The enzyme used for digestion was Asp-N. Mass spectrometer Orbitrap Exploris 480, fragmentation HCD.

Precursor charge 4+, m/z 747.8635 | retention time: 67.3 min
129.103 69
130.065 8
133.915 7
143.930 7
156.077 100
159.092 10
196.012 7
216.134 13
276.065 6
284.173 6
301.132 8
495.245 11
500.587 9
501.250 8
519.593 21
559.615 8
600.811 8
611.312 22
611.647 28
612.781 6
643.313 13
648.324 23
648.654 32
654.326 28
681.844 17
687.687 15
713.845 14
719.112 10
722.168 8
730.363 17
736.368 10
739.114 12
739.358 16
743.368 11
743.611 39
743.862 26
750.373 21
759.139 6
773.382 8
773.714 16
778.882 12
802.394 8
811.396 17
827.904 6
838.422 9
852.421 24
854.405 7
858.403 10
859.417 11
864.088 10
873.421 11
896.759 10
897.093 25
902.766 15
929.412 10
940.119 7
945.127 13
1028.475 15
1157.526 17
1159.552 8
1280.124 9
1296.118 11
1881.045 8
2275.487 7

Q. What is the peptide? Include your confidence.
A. DSNSRRATTPLYHGFKEVEENWSKH
How sure: firm

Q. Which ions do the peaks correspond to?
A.
| m/z | ion |
|---|---|
| 156.077 | y(1) |
| 284.173 | y(2) |
| 929.412 | y(7) |
| 1028.475 | y(8) |
| 1157.526 | y(9) |
| 643.313 | y(10)(2+) |
| 719.112 | y(24)(4+) |
| 495.245 | b(9)(2+) |
| 681.844 | b(12)(2+) |
| 750.373 | b(13)(2+) |
| 500.587 | b(13)(3+) |
| 778.882 | b(14)(2+) |
| 519.593 | b(14)(3+) |
| 852.421 | b(15)(2+) |
| 611.312 | b(16)(3+) |
| 654.326 | b(17)(3+) |
| 730.363 | b(19)(3+) |
| 1159.552 | b(20)(2+) |
| 773.382 | b(20)(3+) |
| 811.396 | b(21)(3+) |
| 873.421 | b(22)(3+) |
| 945.127 | b(24)(3+) |
| 743.368 | precursor-H2O(4+) |
| 743.611 | precursor-NH3(4+) |
| 216.134 | internal SK |
| 301.132 | internal YH |
| 159.092 | imm(W) |
| 611.647 | b(16)(3+)+i |
| 743.862 | precursor-NH3(4+)+i |
| 773.714 | b(20)(3+)+i |